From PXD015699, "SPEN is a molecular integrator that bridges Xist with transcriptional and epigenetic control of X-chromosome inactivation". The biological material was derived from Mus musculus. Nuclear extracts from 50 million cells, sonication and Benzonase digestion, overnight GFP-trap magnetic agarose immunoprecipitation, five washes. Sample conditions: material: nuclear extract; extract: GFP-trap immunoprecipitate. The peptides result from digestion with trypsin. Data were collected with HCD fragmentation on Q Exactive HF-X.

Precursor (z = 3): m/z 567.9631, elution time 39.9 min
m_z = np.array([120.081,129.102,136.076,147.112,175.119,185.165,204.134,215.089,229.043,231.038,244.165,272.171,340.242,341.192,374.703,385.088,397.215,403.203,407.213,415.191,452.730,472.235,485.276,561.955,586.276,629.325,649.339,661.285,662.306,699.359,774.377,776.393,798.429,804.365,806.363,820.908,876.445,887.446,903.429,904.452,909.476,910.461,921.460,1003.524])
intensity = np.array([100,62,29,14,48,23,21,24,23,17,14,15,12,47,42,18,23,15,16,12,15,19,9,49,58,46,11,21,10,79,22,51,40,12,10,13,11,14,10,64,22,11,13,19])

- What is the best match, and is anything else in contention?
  {"LERETFQVLNMHGK": 0.99}

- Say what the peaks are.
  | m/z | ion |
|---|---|
| 120.081 | imm. F |
| 129.102 | y1-H2O |
| 147.112 | y1 |
| 204.134 | y2 |
| 341.192 | y3 |
| 415.191 | int. ERE |
| 452.730 | b7²⁺ |
| 472.235 | y4 |
| 561.955 | precursor-H2O³⁺ |
| 586.276 | y5 |
| 629.325 | b5 |
| 699.359 | y6 |
| 776.393 | b6 |
| 798.429 | y7 |
| 904.452 | b7 |
| 1003.524 | b8 |

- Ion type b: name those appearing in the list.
  b5, b6, b7 and b8.

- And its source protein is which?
  Transcription elongation factor SPT5 (Supt5h, O55201), residues 551 to 564.